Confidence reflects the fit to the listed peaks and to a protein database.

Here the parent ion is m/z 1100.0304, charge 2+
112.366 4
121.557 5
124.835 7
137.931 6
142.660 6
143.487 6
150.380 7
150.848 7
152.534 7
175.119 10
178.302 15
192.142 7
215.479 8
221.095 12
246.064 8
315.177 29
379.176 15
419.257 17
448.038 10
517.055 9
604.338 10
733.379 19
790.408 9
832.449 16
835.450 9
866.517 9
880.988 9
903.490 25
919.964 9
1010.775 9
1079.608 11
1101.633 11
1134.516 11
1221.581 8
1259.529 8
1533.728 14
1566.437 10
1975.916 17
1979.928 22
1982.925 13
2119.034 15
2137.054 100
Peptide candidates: {"[+304.2071]-NGQEVAVLEASSSEDM[+15.9949]GR": "90%"}
Formula: C82[13C]7H148N24[15N]2O36S; Monoisotopic mass: 2198.0446 Da; Share of listed intensity explained: 25%; Backbone bonds with an ion: 7 of 17; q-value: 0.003; Organism: Mus musculus
Annotated peaks: y3-CH4SO = 315.177 | b6 = 903.490 | b4 = 733.379 | b1 = 419.257 | b5 = 832.449 | y3 = 379.176 | b3 = 604.338 | y1 = 175.119

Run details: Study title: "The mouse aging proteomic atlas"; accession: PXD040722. The sample was prepared from Mus musculus. Experimental condition: strain: C57BL/6J; genotype: wild type; mixed in run: ages 6, 15, 24 and 30 months. Proteolysis: trypsin. The spectra were recorded on Orbitrap Fusion Lumos.